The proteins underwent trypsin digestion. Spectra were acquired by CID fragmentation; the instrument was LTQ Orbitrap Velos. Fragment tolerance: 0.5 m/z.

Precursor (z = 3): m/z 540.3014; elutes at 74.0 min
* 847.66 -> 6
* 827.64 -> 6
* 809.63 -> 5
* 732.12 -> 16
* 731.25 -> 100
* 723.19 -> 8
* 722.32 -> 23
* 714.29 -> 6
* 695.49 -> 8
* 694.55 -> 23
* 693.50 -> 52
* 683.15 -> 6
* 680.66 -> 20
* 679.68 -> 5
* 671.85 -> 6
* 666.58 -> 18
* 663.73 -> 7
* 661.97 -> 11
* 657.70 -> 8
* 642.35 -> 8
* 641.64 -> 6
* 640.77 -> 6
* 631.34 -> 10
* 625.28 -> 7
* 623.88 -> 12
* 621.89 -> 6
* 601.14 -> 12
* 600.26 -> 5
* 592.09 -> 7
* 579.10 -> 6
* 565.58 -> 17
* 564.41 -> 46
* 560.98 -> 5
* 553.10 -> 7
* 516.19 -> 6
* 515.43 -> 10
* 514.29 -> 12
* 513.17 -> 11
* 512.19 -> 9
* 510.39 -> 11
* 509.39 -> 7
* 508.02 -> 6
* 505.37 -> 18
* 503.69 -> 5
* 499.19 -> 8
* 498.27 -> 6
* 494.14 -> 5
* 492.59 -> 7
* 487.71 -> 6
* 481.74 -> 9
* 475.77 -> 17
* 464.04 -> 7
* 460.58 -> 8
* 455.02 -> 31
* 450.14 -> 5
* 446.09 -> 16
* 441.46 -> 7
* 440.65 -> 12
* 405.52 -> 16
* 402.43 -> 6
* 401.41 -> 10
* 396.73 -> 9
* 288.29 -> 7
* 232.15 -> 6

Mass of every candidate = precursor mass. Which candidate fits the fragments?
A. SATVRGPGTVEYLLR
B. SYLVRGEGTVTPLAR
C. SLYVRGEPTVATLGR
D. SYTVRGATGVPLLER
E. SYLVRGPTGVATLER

Option A: SATVRGPGTVEYLLR. b and y ions matched: 15 for A, 2 for B, 5 for C, 1 for D and 3 for E.

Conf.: very high
Marked peaks: 288.29: y2 +LR, 401.41: y3 +L, 564.41: y4 +Y, 693.50: y5 +E, 475.77: y8 2+ +GTV, 553.10: y10 2+ +GP, 631.34: y11 2+ +R, 680.66: y12 2+ +V, 731.25: y13 2+ +T, 827.64: b9, 464.04: b10 2+ +V, 666.58: b13 2+ +EYL, 405.52: b9-H2O 2+, 455.02: b10-H2O 2+, 601.14: b12-H2O 2+, 232.15: a3, 565.58: y4 13C, 694.55: y5 13C